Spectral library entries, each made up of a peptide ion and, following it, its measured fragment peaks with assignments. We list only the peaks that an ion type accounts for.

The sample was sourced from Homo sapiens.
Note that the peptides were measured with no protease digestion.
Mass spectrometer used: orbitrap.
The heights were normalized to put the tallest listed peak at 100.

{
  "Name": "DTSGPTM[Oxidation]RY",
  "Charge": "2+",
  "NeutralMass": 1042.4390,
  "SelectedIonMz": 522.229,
  "mz_values": [827.373,763.374,740.339,683.319,676.340,619.320,586.268,485.218,343.124,338.183,286.103,217.082,199.072,189.087,182.081,136.076,88.040,74.060],
  "intensity_values": [70.6,84.8,73.2,100.0,57.5,50.9,27.7,12.9,8.9,11.6,23.5,46.0,56.4,91.2,19.3,53.2,12.3,15.9],
  "ann": ["y7","y7-CH4SO","y6","y5","y6-CH4SO","y5-CH4SO","y4","y3","b4-H2O","y2","b3-H2O","b2","b2-H2O","a2","y1","Imm-Y","a1","Imm-T"]
}
Assignment confidence: 99%

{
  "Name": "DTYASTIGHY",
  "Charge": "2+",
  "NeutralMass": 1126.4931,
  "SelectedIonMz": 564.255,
  "mz_values": [911.431,748.363,730.351,677.327,590.290,489.246,380.144,376.161,362.135,319.141,308.172,235.108,217.083,215.139,207.113,199.072,195.088,189.087,182.082,167.093,136.076,110.072,86.097],
  "intensity_values": [7.9,23.6,7.4,29.1,10.2,8.9,6.7,21.9,17.2,21.4,2.2,5.5,13.7,2.2,10.2,7.0,14.3,23.5,3.7,2.4,100.0,11.7,6.1],
  "ann": ["y8","y7","y7-H2O","y6","y5","y4","b3","y3","b3-H2O","y2","int. IGH","int. YA","b2","int. TI","int. YA-CO","b2-H2O","int. GH","a2","y1","int. GH-CO","Imm-Y","Imm-H","Imm-L/I"]
}
Assignment confidence: 99%

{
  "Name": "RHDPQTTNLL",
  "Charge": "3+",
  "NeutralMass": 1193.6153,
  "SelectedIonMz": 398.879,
  "mz_values": [1194.625,950.445,932.436,836.394,818.387,735.363,717.344,634.305,523.271,506.242,409.194,391.184,327.165,309.154,294.168,245.187,226.119,216.098,203.102,185.092,132.102,112.087,110.071,87.056,86.097],
  "intensity_values": [16.2,16.4,5.5,2.9,5.5,10.0,12.7,32.8,3.3,2.3,42.4,2.0,2.2,1.6,5.6,2.5,3.8,2.9,1.6,3.3,31.7,2.4,2.1,9.9,100.0],
  "ann": ["parent","b8","b8-H2O","b7","b7-H2O","b6","b6-H2O","b5","b9-H2O++","b4","b3","b3-H2O","int. PQT","int. PQT-H2O","b2","y2","int. PQ","int. TN","int. TT","int. TT-H2O","y1","Imm-R-NH3","Imm-H","Imm-N","Imm-L/I"]
}
Assignment confidence: 99%